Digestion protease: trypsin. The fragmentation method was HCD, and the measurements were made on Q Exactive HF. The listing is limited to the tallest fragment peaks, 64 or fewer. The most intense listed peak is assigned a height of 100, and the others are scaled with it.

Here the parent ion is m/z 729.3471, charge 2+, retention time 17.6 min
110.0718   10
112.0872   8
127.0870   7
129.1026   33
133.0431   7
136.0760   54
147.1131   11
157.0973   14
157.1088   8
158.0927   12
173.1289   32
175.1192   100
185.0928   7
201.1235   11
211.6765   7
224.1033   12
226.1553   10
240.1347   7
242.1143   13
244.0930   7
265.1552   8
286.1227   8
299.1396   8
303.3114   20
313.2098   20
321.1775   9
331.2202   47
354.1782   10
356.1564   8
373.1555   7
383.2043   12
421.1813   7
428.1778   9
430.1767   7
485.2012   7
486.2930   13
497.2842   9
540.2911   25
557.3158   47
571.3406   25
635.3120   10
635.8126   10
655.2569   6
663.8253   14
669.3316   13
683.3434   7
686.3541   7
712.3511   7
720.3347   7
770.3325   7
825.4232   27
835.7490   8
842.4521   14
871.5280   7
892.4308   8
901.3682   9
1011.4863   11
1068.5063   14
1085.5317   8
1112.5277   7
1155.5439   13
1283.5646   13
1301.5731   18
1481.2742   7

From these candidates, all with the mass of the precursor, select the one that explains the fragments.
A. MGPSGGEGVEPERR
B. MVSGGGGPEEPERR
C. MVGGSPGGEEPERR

Candidate A. The counts of b and y ions that match are 13 for A, 7 for B and 7 for C.

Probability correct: 99%
Ions assigned: 112.0872 = immonium R-NH3, 129.1026 = internal GV-CO, 157.0973 = internal GV, 157.1088 = y1-H2O, 158.0927 = y1-NH3, 175.1192 = y1, 185.0928 = internal PS, 224.1033 = internal GPS-H2O, 242.1143 = internal GPS, 244.0930 = internal GGE, 286.1227 = b3, 313.2098 = y2-H2O, 331.2202 = y2, 373.1555 = b4, 383.2043 = internal PER, 428.1778 = internal PSGGE, 430.1767 = b5, 485.2012 = internal PSGGEG, 540.2911 = y4-NH3, 557.3158 = y4, 635.3120 = y12 2+, 635.8126 = y12 2+ isotope, 655.2569 = b8-H2O, 663.8253 = y13 2+, 669.3316 = y5-NH3, 686.3541 = y5, 720.3347 = precursor-H2O 2+, 825.4232 = y7-NH3, 842.4521 = y7, 901.3682 = b10, 1011.4863 = y9-NH3, 1068.5063 = y10-NH3, 1085.5317 = y10, 1155.5439 = y11-NH3, 1283.5646 = b13